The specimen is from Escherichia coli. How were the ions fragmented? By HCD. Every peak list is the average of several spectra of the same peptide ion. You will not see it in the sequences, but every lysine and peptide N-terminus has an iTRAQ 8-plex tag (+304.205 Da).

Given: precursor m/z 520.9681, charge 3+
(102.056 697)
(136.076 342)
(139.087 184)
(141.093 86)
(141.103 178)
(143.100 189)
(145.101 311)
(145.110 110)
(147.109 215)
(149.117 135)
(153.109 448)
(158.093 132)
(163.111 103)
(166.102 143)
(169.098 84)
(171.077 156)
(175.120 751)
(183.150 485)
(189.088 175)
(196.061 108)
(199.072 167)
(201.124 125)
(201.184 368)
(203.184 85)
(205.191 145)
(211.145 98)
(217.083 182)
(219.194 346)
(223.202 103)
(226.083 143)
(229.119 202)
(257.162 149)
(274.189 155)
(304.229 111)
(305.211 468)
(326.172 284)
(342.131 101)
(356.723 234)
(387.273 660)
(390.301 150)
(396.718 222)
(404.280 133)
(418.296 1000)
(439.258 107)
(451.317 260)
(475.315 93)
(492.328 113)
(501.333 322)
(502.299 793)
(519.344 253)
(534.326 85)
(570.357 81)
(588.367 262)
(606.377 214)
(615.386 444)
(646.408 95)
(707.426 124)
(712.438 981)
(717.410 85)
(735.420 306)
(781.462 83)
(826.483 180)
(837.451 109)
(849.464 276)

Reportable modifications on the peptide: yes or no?
No modification to report.

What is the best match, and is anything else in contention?
* LTSENPIDLVR | firm, 99%

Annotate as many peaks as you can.
mz,ion
175.120,y1 +R
274.189,y2 +V
387.273,y3 +L
502.299,y4 +D
615.386,y5 +I
712.438,y6 +P
356.723,y6++
826.483,y7 +N
418.296,b1 +L
519.344,b2 +T
606.377,b3 +S
735.420,b4 +E
849.464,b5 +N
158.093,y1-NH3
257.162,y2-NH3
501.333,b2-H2O
588.367,b3-H2O
717.410,b4-H2O
390.301,a1
707.426,a4
171.077,internal TS-H2O
183.150,internal PI-CO
189.088,internal TS
199.072,internal SE-H2O
201.124,internal ID-CO
211.145,internal PI
217.083,internal SE
229.119,internal ID
326.172,internal PID
439.258,internal PIDL
102.056,E immonium
305.211,intact tag